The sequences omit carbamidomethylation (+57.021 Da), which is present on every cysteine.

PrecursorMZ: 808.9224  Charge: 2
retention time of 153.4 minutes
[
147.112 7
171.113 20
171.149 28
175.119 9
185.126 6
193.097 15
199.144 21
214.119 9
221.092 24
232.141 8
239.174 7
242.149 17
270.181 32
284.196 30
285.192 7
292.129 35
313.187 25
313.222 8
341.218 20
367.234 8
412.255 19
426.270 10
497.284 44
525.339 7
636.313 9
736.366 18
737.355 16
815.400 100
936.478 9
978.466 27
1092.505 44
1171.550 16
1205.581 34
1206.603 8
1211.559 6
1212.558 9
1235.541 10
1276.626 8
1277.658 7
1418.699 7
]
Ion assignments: y1 = 175.119, y2 = 232.141, y8 = 815.400, y9 = 978.466, y10 = 1092.505, y11 = 1205.581, y12 = 1276.626, y14 = 1418.699, b2 = 199.144, b3 = 270.181, b4 = 341.218, b5 = 412.255, b6 = 525.339, a2 = 171.149, a4 = 313.222, int. VA = 171.113, int. AL = 185.126, int. AAA = 214.119, int. VAA = 242.149, int. VAAA = 313.187
Match: VVAAALNYPSQAAEGR
Certainty: 0.99
Modifications: none | Chemical formula: C70H113N21O23 | Theoretical neutral mass: 1615.8318 Da | Error: -1.0 ppm | Intensity explained: 60% | Bonds covered: 9 of 15 | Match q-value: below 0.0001 | Measured neutral mass: 1615.830 Da | Stretches of unproven order: P9-E14

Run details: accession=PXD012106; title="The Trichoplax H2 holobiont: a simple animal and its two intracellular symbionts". Sample: Trichoplax sp. H2. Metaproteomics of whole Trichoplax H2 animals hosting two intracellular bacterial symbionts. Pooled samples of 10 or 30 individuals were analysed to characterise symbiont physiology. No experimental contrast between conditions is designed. Sample conditions: material: whole animals. Proteins were digested with trypsin. MS2 spectra: HCD, acquired on Q Exactive.